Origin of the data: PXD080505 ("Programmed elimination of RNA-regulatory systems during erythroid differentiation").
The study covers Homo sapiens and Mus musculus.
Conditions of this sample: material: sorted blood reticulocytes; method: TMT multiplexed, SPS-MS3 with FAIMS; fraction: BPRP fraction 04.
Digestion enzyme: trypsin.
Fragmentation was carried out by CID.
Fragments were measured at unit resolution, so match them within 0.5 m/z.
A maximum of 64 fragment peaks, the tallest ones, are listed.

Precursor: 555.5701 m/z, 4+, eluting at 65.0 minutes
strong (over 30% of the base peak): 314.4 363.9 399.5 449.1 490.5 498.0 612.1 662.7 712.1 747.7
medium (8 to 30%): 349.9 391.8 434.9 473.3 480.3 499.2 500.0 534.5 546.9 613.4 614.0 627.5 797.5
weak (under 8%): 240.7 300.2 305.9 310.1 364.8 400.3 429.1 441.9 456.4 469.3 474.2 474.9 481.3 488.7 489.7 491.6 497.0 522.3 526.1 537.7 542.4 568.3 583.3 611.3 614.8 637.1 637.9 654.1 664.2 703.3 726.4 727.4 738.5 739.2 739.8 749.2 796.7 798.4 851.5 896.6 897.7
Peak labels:
b3++	314.4
b4++	363.9
y5++	391.8
b5++	399.5
b6++	449.1
y2	473.3
y2 M+1	474.2
b2	480.3
b2 M+1	481.3
y7++	498.0
b7++	499.2
y9++	612.1
b9++	613.4
b3	627.5
y10++	662.7
y11++	712.1
b4	726.4
b4 M+1	727.4
y12++	747.7
b5	797.5
b5 M+1	798.4
b6	896.6
Leading candidate: [+229.1629]-LHFVAVTLDPDTAHPK[+229.1629] (firm)
Modified residues: a TMT 6/10/11-plex tag on the N-terminus and a TMT 6/10/11-plex tag on K16
Intensity explained: 74%
Neutral mass: 2218.251 Da
Residues the ladder does not order: L1-H2, L8-D9, P10-D11, T12-H14, P15-K16